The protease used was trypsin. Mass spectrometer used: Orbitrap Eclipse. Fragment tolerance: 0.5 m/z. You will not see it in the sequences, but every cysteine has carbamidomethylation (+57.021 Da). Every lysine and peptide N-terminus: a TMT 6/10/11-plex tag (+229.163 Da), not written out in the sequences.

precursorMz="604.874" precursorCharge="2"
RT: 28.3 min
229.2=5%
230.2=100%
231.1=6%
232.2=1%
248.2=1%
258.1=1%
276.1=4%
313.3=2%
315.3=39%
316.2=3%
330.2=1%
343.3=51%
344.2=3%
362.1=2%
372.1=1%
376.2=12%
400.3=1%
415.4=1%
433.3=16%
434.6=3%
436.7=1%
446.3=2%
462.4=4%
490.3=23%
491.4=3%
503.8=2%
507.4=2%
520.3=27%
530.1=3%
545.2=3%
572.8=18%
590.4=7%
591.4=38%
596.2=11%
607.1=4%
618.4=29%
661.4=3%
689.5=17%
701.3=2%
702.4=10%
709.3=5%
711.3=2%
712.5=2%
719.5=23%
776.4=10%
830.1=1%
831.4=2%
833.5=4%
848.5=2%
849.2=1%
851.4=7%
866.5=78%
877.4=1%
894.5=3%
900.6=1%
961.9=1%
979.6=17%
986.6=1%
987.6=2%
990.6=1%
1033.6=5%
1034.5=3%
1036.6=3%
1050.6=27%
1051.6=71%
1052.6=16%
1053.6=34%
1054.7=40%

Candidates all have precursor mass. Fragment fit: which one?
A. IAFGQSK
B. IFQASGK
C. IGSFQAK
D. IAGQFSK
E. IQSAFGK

Selected: B, IFQASGK.

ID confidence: 0.99
Assignments:
- y1, 376.2
- y2, 433.3
- y3, 520.3
- y4, 591.4
- y5, 719.5
- y6, 866.5
- b1, 343.3
- b2, 490.3
- b3, 618.4
- b4, 689.5
- b5, 776.4
- b6, 833.5
- y5-NH3, 702.4
- a1, 315.3
- a2, 462.4
- a3, 590.4
- a4, 661.4
- parent-H2O 2+, 596.2
- b2 isotope, 491.4